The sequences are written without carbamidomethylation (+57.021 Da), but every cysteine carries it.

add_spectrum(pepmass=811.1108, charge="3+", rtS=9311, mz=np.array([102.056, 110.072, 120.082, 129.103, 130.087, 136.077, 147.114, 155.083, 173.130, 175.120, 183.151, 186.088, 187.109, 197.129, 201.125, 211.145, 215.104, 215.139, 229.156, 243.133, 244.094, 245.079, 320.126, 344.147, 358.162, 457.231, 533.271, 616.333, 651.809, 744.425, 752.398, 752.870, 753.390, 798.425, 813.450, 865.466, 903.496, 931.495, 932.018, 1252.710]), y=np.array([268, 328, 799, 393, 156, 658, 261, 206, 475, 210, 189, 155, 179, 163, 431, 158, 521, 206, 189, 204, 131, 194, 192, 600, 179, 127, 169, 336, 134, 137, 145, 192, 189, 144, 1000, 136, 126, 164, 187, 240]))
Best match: VDEILGPLNEVFFTIKPSEGVK [0.90]
Formula: C113H179N25O34
Calculated mass: 2430.3046 Da
Precursor mass error: +2.4 ppm
Intensity explained: 40%
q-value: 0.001
Residues the ladder does not order: V1-D2, L5-V11, F12-I15, P17-V21
What each peak is: imm. F (120.08); b3 (344.15); b2 (215.10); y1-H2O (129.10); y6 (616.33); imm. E (102.06); y1 (147.11); y11 (1252.71); y2-NH3 (229.16); a2 (187.11); int. DEI (358.16); y1-NH3 (130.09); y7 (744.43); b4 (457.23)

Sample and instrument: The sample is from Candida albicans. Experimental condition: material: isolated mitochondria; extract: FASP trypsin digest. The enzyme used for digestion was trypsin. How were the spectra acquired? On LTQ Orbitrap Elite, using HCD.